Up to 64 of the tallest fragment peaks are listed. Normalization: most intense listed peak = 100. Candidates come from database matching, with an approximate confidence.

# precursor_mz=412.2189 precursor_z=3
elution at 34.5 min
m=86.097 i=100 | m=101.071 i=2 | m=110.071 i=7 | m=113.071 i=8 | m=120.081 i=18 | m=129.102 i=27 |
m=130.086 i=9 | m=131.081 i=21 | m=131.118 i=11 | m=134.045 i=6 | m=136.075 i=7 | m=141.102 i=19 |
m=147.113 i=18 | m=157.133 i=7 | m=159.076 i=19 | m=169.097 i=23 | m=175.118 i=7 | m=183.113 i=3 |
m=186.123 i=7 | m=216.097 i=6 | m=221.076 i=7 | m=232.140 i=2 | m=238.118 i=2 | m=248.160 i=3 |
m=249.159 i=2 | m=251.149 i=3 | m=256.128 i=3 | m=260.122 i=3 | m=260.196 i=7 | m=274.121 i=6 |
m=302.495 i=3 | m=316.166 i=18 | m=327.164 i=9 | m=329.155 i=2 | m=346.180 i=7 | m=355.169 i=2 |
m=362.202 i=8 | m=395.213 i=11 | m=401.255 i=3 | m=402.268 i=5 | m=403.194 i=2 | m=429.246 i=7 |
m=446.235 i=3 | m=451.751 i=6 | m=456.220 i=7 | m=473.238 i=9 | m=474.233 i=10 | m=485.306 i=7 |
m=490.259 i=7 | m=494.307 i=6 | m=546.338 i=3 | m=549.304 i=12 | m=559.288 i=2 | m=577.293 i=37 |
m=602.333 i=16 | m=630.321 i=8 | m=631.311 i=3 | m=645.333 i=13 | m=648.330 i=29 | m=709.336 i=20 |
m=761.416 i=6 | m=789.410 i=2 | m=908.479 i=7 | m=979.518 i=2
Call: ASPAFLASQNTK 0.99
Modifications: none
Elemental formula: C54H87N15O18
Monoisotopic mass: 1233.6354 Da
Mass error: -0.4 ppm
Matched intensity: 68%
Bond coverage: 10 of 11
Source protein: Pregnancy zone protein (PZP, P20742)
Species: Homo sapiens
Measured neutral mass: 1233.635 Da
Labelled peaks:
86.097 → Imm-L/I
101.071 → Imm-Q
120.081 → Imm-F
129.102 → y1-H2O
130.086 → y1-NH3
131.081 → a2
141.102 → internal-PA-CO
147.113 → y1
159.076 → b2
169.097 → internal-PA
216.097 → internal-SQ
238.118 → b3-H2O
248.160 → y2
256.128 → b3
316.166 → internal-PAF
327.164 → b4
362.202 → y3
403.194 → internal-SPAF
429.246 → internal-PAFL
446.235 → y8-NH3^2+
456.220 → b5-H2O
473.238 → y4-NH3
474.233 → b5
490.259 → y4
559.288 → y5-H2O
577.293 → y5
630.321 → y6-H2O
631.311 → y6-NH3
648.330 → y6
761.416 → y7
908.479 → y8
979.518 → y9

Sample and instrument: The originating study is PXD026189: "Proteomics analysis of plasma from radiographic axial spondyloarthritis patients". Sample species: Homo sapiens. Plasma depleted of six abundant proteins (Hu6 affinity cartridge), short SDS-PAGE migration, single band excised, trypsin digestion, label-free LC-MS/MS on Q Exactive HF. The sample: material: depleted plasma; time: baseline; treatment: none (pre-treatment); clinical group: axial spondyloarthritis, responder. The peptides result from digestion with trypsin. Instrument for these spectra: Q Exactive HF.